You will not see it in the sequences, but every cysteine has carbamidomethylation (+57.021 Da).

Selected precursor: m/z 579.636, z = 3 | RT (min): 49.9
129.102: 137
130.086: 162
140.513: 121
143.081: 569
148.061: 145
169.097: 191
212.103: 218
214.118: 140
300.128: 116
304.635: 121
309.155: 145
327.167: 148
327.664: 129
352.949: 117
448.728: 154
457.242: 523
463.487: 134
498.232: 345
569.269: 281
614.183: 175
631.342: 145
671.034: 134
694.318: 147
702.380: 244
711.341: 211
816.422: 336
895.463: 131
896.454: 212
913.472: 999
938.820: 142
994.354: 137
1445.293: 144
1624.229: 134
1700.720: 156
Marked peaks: y5 (631.342); y6 (702.380); y7 (816.422); y8 (913.472); y8(2+) (457.242); b2 (143.081); b3 (214.118); b8 (711.341); y1-H2O (129.102); y1-NH3 (130.086); y8-H2O (895.463); y8-NH3 (896.454); y8-NH3(2+) (448.728); b8-NH3 (694.318); int AP (169.097); int PN (212.103); int QNG (300.128); int PTQ-H2O (309.155); int PTQ (327.167); int PTQNG (498.232)
Proposed peptides:
  AAAPTQNGLPNANEQLK: 90%
PTMs: none | Calculated monoisotopic mass: 1735.8853 Da | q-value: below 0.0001 | Measured neutral mass: 1735.886 Da

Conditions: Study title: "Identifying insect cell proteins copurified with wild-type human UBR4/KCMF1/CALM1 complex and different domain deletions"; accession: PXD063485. Taxon: Trichoplusia ni. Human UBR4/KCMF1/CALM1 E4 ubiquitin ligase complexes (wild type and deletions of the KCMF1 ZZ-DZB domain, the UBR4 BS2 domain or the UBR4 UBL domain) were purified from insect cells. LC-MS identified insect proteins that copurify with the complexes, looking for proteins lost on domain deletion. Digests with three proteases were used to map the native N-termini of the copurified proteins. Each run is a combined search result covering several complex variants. The sample: strain: High Five cells; material: purified recombinant human UBR4/KCMF1/CALM1 complex with copurified insect proteins; extract: HisTrap affinity and size-exclusion purification. The peptides result from digestion with trypsin. For these measurements the instrument was Orbitrap Exploris 480 and fragmentation was done by HCD.